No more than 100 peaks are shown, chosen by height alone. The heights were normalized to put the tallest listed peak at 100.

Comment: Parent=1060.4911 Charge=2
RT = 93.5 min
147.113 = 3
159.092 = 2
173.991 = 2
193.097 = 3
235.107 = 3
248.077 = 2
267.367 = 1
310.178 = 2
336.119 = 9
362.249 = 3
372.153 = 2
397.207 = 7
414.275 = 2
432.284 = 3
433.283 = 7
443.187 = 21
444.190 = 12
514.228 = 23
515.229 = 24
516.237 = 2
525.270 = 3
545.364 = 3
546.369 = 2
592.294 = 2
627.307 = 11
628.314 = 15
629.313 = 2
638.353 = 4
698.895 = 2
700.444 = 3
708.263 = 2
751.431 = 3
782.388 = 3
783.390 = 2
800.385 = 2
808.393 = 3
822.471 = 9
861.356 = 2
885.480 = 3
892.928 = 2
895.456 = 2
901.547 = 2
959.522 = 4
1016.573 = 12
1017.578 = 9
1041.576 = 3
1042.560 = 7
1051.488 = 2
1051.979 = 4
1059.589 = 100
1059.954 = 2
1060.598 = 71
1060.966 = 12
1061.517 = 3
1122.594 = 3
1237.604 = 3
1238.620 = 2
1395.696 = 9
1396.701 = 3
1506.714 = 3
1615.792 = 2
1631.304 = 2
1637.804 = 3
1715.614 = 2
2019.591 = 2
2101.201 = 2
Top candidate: GYDFNQGTDYHALLQSYK
How sure: confident
PTMs: none
Elemental formula: C96H134N24O31
Monoisotopic mass: 2118.9647 Da
Precursor error: +1.4 ppm
Explained intensity: 17%
Bonds covered: 13 of 17
Source protein: deoxyhypusine synthase (NEMVEDRAFT_v1g172583, A7SNR4)
Position in protein: 32-49
Taxon: Nematostella vectensis
Order not fixed by the main ion series: G1-D3, N5-Q6, G7-T8
Fragment ions: 147.113 = y1, 310.178 = y2, 397.207 = y3, 525.270 = y4, 638.353 = y5, 751.431 = y6, 822.471 = y7, 959.522 = y8, 1122.594 = y9, 1237.604 = y10, 1395.696 = y12, 1637.804 = y14, 892.928 = y15^2, 336.119 = b3, 1506.714 = y13-17, 708.263 = b6-17, 193.097 = a2, 1051.488 = prec-18^2, 1051.979 = prec-17^2, 1396.701 = y12 iso1

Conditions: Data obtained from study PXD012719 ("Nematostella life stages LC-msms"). The sample was obtained from Nematostella vectensis. The peptides result from digestion with trypsin. MS/MS on Q Exactive, fragmentation by HCD.